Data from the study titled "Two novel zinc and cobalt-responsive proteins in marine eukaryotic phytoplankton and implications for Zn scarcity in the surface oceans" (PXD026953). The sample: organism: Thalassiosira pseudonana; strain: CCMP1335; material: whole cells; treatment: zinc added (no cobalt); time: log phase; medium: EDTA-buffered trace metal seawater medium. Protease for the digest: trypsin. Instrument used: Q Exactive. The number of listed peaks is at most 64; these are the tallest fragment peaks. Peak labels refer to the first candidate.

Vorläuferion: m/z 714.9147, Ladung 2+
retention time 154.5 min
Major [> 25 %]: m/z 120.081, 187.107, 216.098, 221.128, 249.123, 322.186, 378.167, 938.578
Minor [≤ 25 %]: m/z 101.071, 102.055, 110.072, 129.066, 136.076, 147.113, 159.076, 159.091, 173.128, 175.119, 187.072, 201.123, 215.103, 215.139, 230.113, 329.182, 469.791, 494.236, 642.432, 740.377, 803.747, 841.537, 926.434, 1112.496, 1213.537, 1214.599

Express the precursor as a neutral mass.
From (m/z − 1.00728) × 2 we get 1427.815 Da.

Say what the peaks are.
175.12 y1 +R
642.43 y6
938.58 y9 +PAQ
469.79 y9^2
249.12 b2 +TF
378.17 b3 +E
221.13 a2
101.07 immonium Q
102.06 immonium E
120.08 immonium F

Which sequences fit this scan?
TFEIPAQGVVLVR [0.99]
Likely also present: DVTGEGEFVGDFR [z=2] - b2 215.10, y2 322.19, y4 494.24, y6 740.38, y8 926.43, y10 1112.50